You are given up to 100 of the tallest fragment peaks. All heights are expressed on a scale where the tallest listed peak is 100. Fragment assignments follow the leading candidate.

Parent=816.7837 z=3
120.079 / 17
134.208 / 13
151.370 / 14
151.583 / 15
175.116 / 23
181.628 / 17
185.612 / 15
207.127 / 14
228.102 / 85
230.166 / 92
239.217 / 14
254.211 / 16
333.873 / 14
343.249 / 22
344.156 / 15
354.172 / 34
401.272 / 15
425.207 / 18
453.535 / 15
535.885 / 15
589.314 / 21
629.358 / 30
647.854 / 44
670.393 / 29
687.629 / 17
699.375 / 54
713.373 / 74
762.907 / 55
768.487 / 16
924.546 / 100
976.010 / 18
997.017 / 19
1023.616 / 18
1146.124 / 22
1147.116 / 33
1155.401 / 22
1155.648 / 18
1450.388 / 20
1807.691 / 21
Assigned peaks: y1 = 175.116, y8 = 924.546, y9 = 1023.616, b1 = 343.249, b3 = 589.314, b7++ = 647.854, b8++ = 713.373, b9++ = 762.907, internal-PQQ = 354.172, internal-PQQA = 425.207, imm(F) = 120.079, intact tag = 230.166
What it could be:
1. (tmt)-IMDSFK(tmt)NMVPQQALVIR | strong, 90%
Mods: a TMT 6/10/11-plex tag on the N-terminus and a TMT 6/10/11-plex tag on K6 | Theoretical neutral mass: 2447.3798 Da | Error: -20.6 ppm | Matched intensity: 47% | Bonds covered: 6 of 16 | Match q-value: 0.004 | From protein: Sodium/potassium-transporting ATPase subunit alpha-2 (Atp1a2, Q6PIE5) | Residues: 155-171 | Taxon: Mus musculus

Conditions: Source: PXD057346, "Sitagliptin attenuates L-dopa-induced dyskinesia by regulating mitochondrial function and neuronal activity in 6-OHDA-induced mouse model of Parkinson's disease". In terms of species, the sample is from Mus musculus. Conditions of this sample: run type: fraction series; material: striatum; mixed conditions: vehicle + L-dopa and sitagliptin + L-dopa; fraction: fraction 11. Proteins were cut into peptides with trypsin. Run on Orbitrap Exploris 240, fragmented with HCD.